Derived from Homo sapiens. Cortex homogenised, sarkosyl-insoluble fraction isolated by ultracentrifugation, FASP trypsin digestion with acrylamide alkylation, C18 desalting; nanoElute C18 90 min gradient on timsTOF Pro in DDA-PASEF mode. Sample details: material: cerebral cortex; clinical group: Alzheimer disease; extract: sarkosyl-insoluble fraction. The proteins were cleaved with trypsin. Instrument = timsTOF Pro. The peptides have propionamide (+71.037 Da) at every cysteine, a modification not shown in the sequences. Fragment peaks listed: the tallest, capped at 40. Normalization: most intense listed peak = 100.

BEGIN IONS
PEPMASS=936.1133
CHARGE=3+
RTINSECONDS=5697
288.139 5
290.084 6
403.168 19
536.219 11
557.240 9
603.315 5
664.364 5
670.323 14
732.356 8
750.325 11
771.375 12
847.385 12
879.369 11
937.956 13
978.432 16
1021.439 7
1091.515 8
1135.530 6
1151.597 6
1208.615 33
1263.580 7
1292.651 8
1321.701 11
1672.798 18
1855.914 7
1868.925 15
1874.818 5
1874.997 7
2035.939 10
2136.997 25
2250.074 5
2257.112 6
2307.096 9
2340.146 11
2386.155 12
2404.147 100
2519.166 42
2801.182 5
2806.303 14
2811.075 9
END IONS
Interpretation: ICDPGLTSFEPEALGNLVEGM[Oxidation]DFHK, probability 90%
Modified residues: oxidation on M21; Chemical formula: C123H188N30O41S2; Cleavages seen: 11 of 24; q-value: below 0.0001; Protein match: Calcium/calmodulin-dependent protein kinase type II subunit gamma (CAMK2G, Q13555); Residues: 452-476; Taxon: Homo sapiens; Stretches of unproven order: I1-C2, S8-E10, P11-N16, G20-K25
Marked peaks:
b(2)+: 288.139
b(3)+: 403.168
b(5)+: 557.240
int. PGLTSF: 603.315
b(6)+: 670.323
y(6)+: 750.325
b(7)+: 771.375
y(7)+: 879.369
y(8)+: 978.432
y(9)+: 1091.515
y(15)+: 1672.798
y(18)+: 2035.939
y(19)+: 2136.997
y(20)+: 2250.074
y(21)+: 2307.096
y(22)-CH4SO+: 2340.146
y(22)-H2O+: 2386.155
y(22)+: 2404.147
y(23)+: 2519.166
prec+: 2806.303